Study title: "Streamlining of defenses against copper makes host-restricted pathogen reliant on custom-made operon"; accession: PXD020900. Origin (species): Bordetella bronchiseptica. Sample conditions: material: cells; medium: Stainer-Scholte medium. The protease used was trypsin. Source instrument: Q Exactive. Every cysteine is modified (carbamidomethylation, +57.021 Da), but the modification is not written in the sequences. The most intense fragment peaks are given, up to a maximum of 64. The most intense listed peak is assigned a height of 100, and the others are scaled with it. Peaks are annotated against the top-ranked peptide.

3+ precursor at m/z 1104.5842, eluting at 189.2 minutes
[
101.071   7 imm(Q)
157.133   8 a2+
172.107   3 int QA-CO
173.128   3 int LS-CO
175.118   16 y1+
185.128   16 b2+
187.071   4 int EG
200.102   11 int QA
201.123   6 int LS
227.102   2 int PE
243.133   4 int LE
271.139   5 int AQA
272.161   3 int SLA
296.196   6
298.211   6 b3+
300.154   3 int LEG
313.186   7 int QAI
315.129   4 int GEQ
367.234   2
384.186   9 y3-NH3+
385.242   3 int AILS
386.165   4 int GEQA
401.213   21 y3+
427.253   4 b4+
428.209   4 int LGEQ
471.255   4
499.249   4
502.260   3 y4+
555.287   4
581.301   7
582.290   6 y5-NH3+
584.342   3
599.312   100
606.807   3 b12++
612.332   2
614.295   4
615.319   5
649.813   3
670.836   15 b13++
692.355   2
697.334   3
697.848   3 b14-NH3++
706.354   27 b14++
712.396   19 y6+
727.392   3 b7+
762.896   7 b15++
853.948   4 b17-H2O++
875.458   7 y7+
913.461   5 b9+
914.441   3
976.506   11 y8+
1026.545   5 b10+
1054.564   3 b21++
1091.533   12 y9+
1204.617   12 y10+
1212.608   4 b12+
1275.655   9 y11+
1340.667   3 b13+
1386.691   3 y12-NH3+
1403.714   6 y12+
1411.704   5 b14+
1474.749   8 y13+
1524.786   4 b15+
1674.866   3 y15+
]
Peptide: LALEGDKGELGEQAILSLAQALDTYIPTPER
Match probability: 0.99
Modifications: none
Formula: C146H239N37O50
Monoisotopic mass: 3310.7297 Da
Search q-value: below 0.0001
Protein: Elongation factor Tu (tuf1, Q79G84)
Position in protein: 177-207
Organism: Bordetella bronchiseptica
Order not fixed by the main ion series: L1-A2, G5-K7, G8-E9, G11-E12, S17-L18, I26-P27, P29-E30